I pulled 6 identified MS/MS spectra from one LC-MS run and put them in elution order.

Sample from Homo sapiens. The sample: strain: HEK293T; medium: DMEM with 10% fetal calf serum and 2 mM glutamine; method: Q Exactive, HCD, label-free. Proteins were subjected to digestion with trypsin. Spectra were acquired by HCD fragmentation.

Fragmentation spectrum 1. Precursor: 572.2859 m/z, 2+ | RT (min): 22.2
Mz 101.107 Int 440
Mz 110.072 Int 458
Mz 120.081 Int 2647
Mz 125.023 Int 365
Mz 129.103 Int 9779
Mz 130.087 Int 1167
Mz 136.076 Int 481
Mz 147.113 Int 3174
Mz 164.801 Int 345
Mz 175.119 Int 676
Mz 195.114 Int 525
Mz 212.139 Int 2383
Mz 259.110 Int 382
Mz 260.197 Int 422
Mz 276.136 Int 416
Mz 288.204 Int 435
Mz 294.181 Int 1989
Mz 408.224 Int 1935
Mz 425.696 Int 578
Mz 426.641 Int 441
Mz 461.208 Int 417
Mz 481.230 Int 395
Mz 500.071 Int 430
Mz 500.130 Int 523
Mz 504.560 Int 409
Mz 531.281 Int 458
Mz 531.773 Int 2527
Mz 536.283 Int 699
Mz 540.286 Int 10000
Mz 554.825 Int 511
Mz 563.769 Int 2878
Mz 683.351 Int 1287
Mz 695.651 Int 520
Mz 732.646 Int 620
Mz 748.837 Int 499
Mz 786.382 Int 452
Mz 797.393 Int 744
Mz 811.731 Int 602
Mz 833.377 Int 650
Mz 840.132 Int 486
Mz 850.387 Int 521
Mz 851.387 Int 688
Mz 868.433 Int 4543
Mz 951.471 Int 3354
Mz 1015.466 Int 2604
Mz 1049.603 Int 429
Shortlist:
* KM(+15.99)ANFQNFK, high
Monoisotopic mass: 1142.5543 Da; Error: +2.6 ppm; Explained intensity: 78%; Cleavages seen: 8 of 8
Fragment ions:
147.11  y1+
294.18  y2+
408.22  y3+
536.28  y4+
683.35  y5+
797.39  y6+
868.43  y7+
1015.47  y8+
276.14  b2+
850.39  b7+
425.70  b7++
129.10  y1-H2O+
130.09  y1-NH3+
951.47  y8-CH4SO+
212.14  b2-CH4SO+
259.11  b2-NH3+
101.11  a1+
540.29  p-CH4SO++
563.77  p-NH3++
120.08  F immonium

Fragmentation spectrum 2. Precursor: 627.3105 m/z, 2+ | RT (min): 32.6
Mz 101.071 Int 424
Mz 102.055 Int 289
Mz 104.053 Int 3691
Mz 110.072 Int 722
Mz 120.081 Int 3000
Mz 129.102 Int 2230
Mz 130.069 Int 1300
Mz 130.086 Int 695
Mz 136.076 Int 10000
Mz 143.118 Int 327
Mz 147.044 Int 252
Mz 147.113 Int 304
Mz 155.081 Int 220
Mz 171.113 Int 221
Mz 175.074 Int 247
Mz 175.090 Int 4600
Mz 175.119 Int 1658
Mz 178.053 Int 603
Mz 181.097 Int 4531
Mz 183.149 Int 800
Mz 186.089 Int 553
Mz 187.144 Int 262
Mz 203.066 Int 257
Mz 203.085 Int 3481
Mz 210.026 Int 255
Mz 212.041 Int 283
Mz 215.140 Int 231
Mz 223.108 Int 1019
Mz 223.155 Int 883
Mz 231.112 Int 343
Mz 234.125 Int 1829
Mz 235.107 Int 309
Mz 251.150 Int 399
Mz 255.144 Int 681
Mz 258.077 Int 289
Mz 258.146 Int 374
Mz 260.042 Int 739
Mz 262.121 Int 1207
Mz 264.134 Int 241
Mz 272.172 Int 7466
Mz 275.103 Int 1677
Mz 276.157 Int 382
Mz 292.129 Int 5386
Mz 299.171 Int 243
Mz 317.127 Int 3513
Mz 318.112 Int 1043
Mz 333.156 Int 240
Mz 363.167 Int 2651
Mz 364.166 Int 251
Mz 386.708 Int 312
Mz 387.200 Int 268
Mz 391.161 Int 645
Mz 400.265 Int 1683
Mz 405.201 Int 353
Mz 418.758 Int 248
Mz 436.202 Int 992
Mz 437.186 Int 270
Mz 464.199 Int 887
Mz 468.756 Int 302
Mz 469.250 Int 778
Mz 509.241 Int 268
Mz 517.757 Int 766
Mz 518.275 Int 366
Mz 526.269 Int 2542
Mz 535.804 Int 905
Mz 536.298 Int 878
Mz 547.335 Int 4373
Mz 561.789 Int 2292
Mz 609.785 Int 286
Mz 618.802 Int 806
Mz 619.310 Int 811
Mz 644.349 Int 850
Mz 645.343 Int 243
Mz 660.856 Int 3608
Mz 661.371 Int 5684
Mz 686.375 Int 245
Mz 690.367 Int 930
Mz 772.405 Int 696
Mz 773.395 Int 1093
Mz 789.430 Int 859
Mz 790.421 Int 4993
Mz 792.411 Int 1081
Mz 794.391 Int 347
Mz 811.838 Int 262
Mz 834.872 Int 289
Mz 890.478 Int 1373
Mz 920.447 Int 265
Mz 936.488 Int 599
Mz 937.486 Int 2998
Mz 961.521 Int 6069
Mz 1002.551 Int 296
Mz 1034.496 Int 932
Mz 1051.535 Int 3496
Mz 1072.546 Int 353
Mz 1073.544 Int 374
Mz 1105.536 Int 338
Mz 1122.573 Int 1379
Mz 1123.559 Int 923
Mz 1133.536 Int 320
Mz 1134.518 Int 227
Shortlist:
* MANFQ(+0.98)NFKPR, fairly high
* MANFQN(+0.98)FKPR, very low
The doubt is over which residue is modified.
Monoisotopic mass: 1252.6023 Da; Error: +3.3 ppm; Explained intensity: 52%; Cleavages seen: 9 of 9
Fragment ions (first sequence):
175.12  y1+
272.17  y2+
400.27  y3+
547.34  y4+
661.37  y5+
790.42  y6+
937.49  y7+
469.25  y7++
1051.54  y8+
526.27  y8++
1122.57  y9+
561.79  y9++
203.09  b2+
317.13  b3+
464.20  b4+
255.14  y2-NH3+
644.35  y5-NH3+
773.40  y6-NH3+
387.20  y6-NH3++
1034.50  y8-NH3+
517.76  y8-NH3++
1105.54  y9-NH3+
175.09  a2+
436.20  a4+
618.80  p-NH3++
186.09  internal AN
234.13  internal NF-CO
262.12  internal NF
333.16  internal ANF
391.16  internal NFQ(+0.98)
104.05  M immonium
120.08  F immonium
619.31  p-NH3++ isotope

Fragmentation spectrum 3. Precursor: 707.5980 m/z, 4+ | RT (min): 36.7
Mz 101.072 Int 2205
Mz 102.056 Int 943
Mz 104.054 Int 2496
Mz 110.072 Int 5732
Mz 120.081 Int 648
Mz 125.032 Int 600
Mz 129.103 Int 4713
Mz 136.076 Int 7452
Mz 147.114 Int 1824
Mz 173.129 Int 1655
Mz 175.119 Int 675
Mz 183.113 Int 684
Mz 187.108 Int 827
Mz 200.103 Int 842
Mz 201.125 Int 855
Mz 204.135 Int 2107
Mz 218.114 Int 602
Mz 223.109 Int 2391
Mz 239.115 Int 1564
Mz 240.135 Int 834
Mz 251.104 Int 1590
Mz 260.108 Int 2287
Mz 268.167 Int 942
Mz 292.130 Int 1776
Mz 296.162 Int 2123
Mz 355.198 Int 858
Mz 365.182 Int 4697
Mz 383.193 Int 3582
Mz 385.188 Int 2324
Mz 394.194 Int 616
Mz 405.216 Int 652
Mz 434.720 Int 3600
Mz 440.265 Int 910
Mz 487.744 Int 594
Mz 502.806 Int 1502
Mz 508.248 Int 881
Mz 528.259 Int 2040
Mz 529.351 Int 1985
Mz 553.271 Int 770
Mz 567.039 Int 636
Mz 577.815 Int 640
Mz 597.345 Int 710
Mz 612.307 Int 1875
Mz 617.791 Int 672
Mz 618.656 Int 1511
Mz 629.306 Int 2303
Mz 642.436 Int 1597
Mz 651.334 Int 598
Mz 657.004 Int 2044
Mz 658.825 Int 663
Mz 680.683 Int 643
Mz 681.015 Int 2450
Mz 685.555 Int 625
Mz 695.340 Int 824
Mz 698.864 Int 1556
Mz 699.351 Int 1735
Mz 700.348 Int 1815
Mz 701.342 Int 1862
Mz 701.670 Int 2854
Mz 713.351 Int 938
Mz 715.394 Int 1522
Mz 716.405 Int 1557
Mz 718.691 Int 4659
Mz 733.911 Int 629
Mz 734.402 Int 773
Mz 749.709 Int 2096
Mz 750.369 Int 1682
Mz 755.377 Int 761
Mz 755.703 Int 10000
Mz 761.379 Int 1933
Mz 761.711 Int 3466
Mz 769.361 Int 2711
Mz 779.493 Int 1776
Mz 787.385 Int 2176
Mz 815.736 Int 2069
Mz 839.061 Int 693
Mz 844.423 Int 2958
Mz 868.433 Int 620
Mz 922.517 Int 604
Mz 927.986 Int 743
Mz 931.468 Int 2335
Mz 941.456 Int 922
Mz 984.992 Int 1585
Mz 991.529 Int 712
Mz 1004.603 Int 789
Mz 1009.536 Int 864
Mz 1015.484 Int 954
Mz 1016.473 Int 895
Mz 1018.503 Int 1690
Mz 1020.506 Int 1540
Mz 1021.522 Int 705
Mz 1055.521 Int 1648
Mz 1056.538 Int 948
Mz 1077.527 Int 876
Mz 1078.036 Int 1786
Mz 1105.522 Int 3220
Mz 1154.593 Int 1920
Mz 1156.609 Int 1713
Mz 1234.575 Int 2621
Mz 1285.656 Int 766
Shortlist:
* (-17.03)-QALSYQNADSYHHHTSPQHLLQIR, high
Monoisotopic mass: 2826.3586 Da; Error: +1.5 ppm; Explained intensity: 34%; Cleavages seen: 13 of 23
Fragment ions:
175.12  y1+
529.35  y4+
642.44  y5+
779.49  y6+
1004.60  y8+
502.81  y8++
733.91  y12++
618.66  y15+++
984.99  y16++
657.00  y16+++
1020.51  y17++
680.68  y17+++
1077.53  y18++
718.69  y18+++
761.38  y19+++
815.74  y20+++
296.16  b3+
383.19  b4+
365.18  b4-H2O+
268.17  a3+
355.20  a4+
101.07  Q immonium
110.07  H immonium
136.08  Y immonium
761.71  y19+++ isotope
1078.04  y18++ isotope

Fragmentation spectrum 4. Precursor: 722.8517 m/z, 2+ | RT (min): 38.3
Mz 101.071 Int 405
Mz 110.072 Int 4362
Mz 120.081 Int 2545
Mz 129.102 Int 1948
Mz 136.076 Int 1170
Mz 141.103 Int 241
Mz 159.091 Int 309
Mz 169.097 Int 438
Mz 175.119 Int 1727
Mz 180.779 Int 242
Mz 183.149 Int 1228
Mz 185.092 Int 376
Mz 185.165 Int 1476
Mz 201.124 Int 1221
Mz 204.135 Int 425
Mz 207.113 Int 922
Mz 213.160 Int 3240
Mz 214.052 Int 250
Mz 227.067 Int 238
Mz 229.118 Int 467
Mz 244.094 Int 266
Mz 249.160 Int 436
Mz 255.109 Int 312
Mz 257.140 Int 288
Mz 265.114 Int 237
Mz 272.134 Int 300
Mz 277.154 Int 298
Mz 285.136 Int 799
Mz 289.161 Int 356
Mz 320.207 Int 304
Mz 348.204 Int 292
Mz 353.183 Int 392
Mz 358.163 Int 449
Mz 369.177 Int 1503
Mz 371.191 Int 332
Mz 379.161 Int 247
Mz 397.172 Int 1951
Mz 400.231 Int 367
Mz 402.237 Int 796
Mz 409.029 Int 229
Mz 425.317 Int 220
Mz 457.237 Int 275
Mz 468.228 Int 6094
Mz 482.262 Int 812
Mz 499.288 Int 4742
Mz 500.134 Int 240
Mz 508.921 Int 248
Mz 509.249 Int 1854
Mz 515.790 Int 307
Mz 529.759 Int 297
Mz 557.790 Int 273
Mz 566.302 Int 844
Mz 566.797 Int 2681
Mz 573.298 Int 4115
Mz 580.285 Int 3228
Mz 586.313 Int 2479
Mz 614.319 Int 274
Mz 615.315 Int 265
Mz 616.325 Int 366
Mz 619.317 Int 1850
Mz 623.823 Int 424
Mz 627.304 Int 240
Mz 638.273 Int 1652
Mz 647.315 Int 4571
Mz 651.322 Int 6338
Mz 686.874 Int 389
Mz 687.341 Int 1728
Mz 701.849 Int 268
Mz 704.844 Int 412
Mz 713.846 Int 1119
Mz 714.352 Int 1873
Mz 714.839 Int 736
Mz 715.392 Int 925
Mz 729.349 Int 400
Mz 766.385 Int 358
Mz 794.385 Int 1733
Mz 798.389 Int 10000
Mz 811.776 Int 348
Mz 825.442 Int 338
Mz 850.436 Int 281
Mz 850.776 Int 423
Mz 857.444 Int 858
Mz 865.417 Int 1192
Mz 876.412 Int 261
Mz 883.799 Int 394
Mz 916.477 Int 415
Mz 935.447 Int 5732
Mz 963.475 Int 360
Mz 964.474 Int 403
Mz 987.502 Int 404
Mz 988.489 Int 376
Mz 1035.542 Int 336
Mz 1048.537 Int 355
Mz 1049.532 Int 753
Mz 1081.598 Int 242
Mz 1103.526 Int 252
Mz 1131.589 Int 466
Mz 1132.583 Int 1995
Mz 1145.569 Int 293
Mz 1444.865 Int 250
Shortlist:
* (-17.03)-QSTPLHFAAGYNR, high
Monoisotopic mass: 1443.6895 Da; Error: -0.5 ppm; Explained intensity: 58%; Cleavages seen: 10 of 12
Fragment ions:
175.12  y1+
289.16  y2+
509.25  y4+
580.29  y5+
651.32  y6+
798.39  y7+
935.45  y8+
468.23  y8++
1048.54  y9+
573.30  y10++
623.82  y11++
397.17  b4+
647.32  b6+
794.39  b7+
865.42  b8+
272.13  y2-NH3+
379.16  b4-H2O+
369.18  a4+
619.32  a6+
766.39  a7+
713.85  p-H2O++
257.14  internal HF-CO
285.14  internal HF
348.20  internal PLH
101.07  Q immonium
110.07  H immonium
120.08  F immonium
136.08  Y immonium
714.35  p-H2O++ isotope

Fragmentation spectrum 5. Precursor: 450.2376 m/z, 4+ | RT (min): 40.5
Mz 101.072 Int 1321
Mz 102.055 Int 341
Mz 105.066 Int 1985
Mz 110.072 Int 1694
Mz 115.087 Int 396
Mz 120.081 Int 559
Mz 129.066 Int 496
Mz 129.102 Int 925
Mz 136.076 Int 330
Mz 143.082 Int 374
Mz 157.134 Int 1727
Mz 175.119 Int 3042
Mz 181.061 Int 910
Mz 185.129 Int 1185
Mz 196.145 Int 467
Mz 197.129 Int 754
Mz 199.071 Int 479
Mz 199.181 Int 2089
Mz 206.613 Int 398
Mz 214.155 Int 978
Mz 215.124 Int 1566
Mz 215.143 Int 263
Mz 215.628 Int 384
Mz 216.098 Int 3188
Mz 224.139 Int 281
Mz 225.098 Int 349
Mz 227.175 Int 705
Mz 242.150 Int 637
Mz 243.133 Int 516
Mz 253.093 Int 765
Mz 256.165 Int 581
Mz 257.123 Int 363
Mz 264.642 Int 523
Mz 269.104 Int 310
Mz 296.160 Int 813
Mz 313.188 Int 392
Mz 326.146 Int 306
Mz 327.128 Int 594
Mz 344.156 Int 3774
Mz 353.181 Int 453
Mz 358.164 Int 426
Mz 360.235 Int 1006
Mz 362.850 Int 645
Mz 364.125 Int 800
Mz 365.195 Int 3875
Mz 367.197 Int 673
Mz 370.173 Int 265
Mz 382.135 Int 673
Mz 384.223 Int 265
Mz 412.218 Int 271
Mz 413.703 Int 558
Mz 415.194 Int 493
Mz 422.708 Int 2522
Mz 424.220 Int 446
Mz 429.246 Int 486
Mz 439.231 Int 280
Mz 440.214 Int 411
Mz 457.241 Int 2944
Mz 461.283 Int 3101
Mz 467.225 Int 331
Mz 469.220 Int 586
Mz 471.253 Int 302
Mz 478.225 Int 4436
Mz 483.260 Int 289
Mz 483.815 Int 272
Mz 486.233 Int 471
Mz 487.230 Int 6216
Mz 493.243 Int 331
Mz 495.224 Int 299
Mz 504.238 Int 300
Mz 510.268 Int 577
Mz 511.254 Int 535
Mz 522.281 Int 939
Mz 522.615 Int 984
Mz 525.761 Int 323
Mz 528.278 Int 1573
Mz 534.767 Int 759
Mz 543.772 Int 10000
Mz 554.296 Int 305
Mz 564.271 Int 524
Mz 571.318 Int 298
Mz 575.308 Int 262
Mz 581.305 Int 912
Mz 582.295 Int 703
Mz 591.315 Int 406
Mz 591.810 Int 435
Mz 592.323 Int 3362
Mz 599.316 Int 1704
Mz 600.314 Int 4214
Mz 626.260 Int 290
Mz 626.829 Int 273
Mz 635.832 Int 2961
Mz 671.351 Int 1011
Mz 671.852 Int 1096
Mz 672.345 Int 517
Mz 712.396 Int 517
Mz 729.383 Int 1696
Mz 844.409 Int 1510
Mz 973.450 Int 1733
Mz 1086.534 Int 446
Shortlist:
* SQQIAALIEDHMTGKR, high
Monoisotopic mass: 1796.9203 Da; Error: +0.5 ppm; Explained intensity: 80%; Cleavages seen: 13 of 15
Fragment ions:
175.12  y1+
360.24  y3+
461.28  y4+
592.32  y5+
729.38  y6+
365.20  y6++
844.41  y7+
422.71  y7++
973.45  y8+
487.23  y8++
1086.53  y9+
543.77  y9++
362.85  y9+++
600.31  y10++
635.83  y11++
424.22  y11+++
671.35  y12++
216.10  b2+
344.16  b3+
457.24  b4+
528.28  b5+
599.32  b6+
712.40  b7+
413.70  y7-H2O++
478.23  y8-H2O++
534.77  y9-H2O++
626.83  y11-H2O++
199.07  b2-NH3+
326.15  b3-H2O+
327.13  b3-NH3+
439.23  b4-H2O+
440.21  b4-NH3+
510.27  b5-H2O+
511.25  b5-NH3+
581.31  b6-H2O+
429.25  a4+
571.32  a6+
115.09  internal AA-CO
143.08  internal AA
157.13  internal IA-CO
185.13  internal IA
199.18  internal LI-CO
214.16  internal QI-CO
225.10  internal DH-CO
227.18  internal LI
242.15  internal QI
243.13  internal IE
253.09  internal DH
256.17  internal IAA
257.12  internal QQ
313.19  internal QIA
364.13  internal EDH-H2O
382.14  internal EDH
384.22  internal QIAA
101.07  Q immonium
102.06  E immonium
110.07  H immonium
671.85  y12++ isotope

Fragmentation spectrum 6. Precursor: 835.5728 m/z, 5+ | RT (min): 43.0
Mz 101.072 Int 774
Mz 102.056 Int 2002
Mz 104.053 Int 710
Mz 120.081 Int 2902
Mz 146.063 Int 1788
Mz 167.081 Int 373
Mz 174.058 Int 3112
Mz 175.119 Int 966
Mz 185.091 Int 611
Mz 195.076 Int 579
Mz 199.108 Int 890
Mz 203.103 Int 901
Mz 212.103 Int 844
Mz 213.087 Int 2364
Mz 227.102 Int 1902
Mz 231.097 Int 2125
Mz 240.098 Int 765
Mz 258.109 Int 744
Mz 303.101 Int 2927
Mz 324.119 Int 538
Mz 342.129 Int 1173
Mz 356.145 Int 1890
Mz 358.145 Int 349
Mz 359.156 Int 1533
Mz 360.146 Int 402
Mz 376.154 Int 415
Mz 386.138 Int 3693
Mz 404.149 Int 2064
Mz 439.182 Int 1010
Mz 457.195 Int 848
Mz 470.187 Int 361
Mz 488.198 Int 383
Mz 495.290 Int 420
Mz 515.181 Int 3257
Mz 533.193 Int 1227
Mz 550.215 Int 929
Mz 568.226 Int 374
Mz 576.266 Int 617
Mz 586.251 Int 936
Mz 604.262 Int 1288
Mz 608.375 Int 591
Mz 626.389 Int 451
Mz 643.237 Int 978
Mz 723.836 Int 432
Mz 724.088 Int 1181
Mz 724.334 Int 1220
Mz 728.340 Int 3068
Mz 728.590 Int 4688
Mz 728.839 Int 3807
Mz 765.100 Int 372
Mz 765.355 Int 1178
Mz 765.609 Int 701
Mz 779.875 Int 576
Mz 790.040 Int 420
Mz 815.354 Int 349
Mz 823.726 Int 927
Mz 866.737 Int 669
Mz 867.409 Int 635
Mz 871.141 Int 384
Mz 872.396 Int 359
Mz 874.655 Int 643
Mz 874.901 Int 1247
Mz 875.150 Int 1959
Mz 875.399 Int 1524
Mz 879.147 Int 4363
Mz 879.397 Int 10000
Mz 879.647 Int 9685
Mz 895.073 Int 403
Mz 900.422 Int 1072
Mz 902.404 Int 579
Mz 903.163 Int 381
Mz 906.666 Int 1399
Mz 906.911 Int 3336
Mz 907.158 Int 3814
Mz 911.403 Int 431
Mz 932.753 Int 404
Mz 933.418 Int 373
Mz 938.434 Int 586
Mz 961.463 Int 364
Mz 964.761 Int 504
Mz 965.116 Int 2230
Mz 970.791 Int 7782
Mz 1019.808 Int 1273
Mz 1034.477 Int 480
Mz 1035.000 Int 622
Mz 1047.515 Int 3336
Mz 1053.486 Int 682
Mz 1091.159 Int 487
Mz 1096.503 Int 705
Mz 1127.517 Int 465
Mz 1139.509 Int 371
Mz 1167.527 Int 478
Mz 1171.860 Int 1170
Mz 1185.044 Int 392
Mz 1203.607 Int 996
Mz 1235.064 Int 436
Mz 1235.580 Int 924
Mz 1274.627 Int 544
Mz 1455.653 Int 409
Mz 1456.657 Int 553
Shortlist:
* (+42.01)-METEQPEETFPNTETNGEFGKRPAEDMEEEQAFKR, high
Monoisotopic mass: 4172.8215 Da; Error: +1.5 ppm; Explained intensity: 36%; Cleavages seen: 19 of 34
Fragment ions:
175.12  y1+
1167.53  y9+
1127.52  y19++
790.04  y20+++
1235.06  y21++
823.73  y21+++
866.74  y22+++
900.42  y23+++
938.43  y24+++
1455.65  y25++
970.79  y25+++
1019.81  y26+++
1053.49  y27+++
1096.50  y28+++
1139.51  y29+++
1171.86  y30+++
174.06  b1+
303.10  b2+
404.15  b3+
533.19  b4+
964.76  b25+++
386.14  b3-H2O+
515.18  b4-H2O+
643.24  b5-H2O+
146.06  a1+
376.15  a3+
356.15  internal PEE
359.16  internal TEQ
457.20  internal PEET
488.20  internal ETEQ
604.26  internal PEETF
101.07  Q immonium
102.06  E immonium
104.05  M immonium
120.08  F immonium